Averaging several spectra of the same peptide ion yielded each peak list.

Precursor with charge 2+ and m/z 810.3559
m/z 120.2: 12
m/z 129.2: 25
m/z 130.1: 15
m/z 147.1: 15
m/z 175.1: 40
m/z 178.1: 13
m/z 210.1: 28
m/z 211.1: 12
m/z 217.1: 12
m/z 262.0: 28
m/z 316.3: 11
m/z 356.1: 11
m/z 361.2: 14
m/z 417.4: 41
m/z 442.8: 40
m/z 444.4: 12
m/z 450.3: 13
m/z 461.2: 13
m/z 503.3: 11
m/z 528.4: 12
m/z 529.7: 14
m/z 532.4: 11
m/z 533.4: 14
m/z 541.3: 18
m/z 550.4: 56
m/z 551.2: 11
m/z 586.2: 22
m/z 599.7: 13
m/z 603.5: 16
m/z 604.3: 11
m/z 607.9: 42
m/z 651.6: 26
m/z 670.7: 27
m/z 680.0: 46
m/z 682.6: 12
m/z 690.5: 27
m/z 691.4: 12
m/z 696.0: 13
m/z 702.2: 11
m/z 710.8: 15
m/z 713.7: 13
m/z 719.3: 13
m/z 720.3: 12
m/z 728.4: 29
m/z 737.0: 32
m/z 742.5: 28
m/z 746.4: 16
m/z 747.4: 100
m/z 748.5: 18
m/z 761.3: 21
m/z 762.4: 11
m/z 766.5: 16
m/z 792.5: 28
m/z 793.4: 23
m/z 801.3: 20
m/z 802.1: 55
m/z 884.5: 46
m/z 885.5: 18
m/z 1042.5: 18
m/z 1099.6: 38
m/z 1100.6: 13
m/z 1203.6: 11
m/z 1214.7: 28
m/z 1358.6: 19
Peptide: FNGSN(+0.98)GGTHGSADLER (prob. 99%)
Formula: C65H98N22O27
Theoretical neutral mass: 1618.6972 Da
Share of listed intensity explained: 54%
Residues the ladder does not order: G7-T8, L14-E15
Ion assignments:
175.1	y1
262.0	b2
417.4	y3
442.8	y8^2+
503.3	b5-18
532.4	y4
550.4	y11^2+
603.5	y5
607.9	y12^2+
651.6	y13^2+
680.0	y14^2+
690.5	y6
691.4	y6 isotope
719.3	b8-17
737.0	y15^2+
747.4	y7
748.5	y7 isotope
801.3	prec-18^2+
884.5	y8
885.5	y8 isotope
1042.5	y10
1099.6	y11
1100.6	y11 isotope
1203.6	b13
1214.7	y12
1358.6	y14

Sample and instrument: Species sampled: Zea mays. Fragmented using HCD. The fragment scans are low resolution (about ±0.5 m/z).